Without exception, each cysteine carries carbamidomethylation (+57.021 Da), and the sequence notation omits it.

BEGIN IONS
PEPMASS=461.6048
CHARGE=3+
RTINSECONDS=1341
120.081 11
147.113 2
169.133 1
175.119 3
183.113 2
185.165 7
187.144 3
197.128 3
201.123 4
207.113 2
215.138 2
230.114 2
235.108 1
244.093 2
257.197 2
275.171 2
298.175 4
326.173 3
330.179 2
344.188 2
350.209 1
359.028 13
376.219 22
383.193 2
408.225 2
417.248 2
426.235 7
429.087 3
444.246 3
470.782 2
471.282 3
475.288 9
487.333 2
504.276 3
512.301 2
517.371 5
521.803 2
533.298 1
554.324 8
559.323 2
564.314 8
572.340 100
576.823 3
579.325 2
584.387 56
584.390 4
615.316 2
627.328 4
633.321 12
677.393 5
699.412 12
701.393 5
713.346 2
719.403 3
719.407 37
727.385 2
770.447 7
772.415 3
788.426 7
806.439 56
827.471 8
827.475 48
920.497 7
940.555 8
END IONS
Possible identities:
1) VLETLGADPAKIR [high, 99%]
Modified residues: none; Molecular formula: C61H107N17O19; Intensity explained: 28%; Cleavages seen: 7 of 12; Protein: Clp R domain-containing protein (CHLRE_43g760497v5, A0A2K3CMT5); Location: 196-208; Measured neutral mass: 1381.793 Da; Stretches of unproven order: V1-T4, A10-I12
Peak annotations:
  175.119 y1
  487.333 y4
  584.387 y5
  699.412 y6
  350.209 y6^2+
  770.447 y7
  827.475 y8
  940.555 y9
  470.782 y9^2+
  512.301 y10-H2O^2+
  576.823 y11-H2O^2+
  185.165 a2
  244.093 internal GAD

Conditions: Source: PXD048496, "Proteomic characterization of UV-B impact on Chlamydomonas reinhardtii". organism=Chlamydomonas reinhardtii. Conditions of this sample: material: cells, membrane-enriched pellet; treatment: control (UV-B blocked); time: 16 h; medium: High Salt Medium. Peptides were produced with trypsin as the protease. Mass spectrometer: Q Exactive HF.